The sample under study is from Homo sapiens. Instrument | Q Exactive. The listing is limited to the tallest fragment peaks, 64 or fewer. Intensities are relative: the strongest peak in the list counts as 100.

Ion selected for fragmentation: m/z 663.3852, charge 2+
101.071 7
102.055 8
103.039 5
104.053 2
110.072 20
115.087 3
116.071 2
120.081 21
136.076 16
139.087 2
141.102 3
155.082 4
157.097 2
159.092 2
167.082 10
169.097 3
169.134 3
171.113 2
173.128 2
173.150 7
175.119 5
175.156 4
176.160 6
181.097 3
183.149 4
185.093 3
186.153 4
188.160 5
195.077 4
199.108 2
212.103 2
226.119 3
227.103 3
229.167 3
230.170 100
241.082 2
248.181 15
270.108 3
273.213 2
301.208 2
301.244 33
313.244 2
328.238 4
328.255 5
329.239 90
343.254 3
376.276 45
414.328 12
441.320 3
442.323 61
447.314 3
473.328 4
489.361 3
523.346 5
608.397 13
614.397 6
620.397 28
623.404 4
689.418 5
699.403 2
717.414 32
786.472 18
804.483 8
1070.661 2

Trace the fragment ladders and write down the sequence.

Converting the precursor at m/z 663.3852 (2+) to neutral mass gives 1324.756 Da.

The y ladder begins at 19.018 (water plus a proton) and is read from the C-terminus:
y1 376.276: +357.258 = K(+229.16)
y2 523.346: +147.070 = F
y3 620.397: +97.051 = P
The whole peptide (MH+) lies 705.37 above the last y ion, matching an unread stretch

b series | from N-terminus | start H+ (1.007):
b1 329.239: +328.232 = V with the terminal +229.16
b2 442.323: +113.084 = L/I

Across the two ladders, b 442.323 to the complement of y 620.397: 264.05 = an unread stretch

Partial sequence: (+229.16)-VL[gap 264.05]PFK(+229.16). Each L may be isoleucine.

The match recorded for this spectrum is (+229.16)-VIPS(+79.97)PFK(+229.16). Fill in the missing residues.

PS(+79.97) accounts for the 264.05 gap (calc. 264.051).
Calculated mass 1324.756 Da; observed 1324.756 Da.

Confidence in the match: 0.99
Peak identities: intact tag = 230.170, b(1) = 329.239, b(2) = 442.323, y(1) = 376.276, a(1) = 301.244, y(3) = 620.397, immonium F = 120.081, y(5)-98 = 786.472, b(4)-98 = 608.397, a(2) = 414.328, prec-98^2 = 614.397, y(2) = 523.346, y(4)-98 = 689.418